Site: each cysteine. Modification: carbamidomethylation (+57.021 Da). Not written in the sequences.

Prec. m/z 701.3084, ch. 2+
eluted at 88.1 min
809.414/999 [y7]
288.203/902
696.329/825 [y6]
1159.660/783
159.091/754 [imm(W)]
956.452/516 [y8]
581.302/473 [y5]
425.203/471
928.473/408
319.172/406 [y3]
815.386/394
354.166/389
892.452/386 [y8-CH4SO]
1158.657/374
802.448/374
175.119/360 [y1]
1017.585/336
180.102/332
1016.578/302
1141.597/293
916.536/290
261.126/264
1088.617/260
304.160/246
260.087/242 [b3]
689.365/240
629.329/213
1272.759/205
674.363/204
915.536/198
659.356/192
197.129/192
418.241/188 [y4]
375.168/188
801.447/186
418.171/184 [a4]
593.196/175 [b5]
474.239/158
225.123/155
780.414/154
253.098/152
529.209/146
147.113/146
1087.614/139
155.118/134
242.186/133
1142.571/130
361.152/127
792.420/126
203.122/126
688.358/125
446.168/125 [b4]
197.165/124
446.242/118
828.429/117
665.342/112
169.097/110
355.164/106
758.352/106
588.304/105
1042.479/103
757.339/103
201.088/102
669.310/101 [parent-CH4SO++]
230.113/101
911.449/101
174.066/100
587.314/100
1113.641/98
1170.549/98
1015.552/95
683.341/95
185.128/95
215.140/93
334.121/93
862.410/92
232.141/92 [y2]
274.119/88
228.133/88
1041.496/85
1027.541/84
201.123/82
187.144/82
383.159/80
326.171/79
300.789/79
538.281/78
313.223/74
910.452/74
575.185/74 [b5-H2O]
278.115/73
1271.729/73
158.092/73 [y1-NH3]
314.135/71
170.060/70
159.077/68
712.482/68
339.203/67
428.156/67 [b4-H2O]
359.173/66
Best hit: SGDWM(+15.99)IDYVSGR (99%)
PTMs: oxidation on M5
Formula: C60H88N16O21S
Calculated mass: 1400.6031 Da
Explained intensity: 30%
Bonds covered: 9 of 11
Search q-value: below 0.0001
Observed mass: 1400.602 Da
Further peaks fit a co-eluting peptide: IM(+15.99)NVIGEPIDER/2 at m/z 701.35, with b2 = 261.126 | y2 = 304.160 | b3 = 375.168 | b4 = 474.239 | y5 = 629.329 | y7 = 815.386 | y8 = 928.473 | y9 = 1027.541

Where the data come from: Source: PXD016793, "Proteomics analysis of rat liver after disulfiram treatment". Material from Rattus norvegicus was analysed. Sample conditions: strain: Sprague-Dawley; material: liver; treatment: disulfiram; dose: 100 mg/kg body weight; medium: standard diet; time: 12 weeks. Cleaved with trypsin. Spectra were recorded on Q Exactive using HCD fragmentation.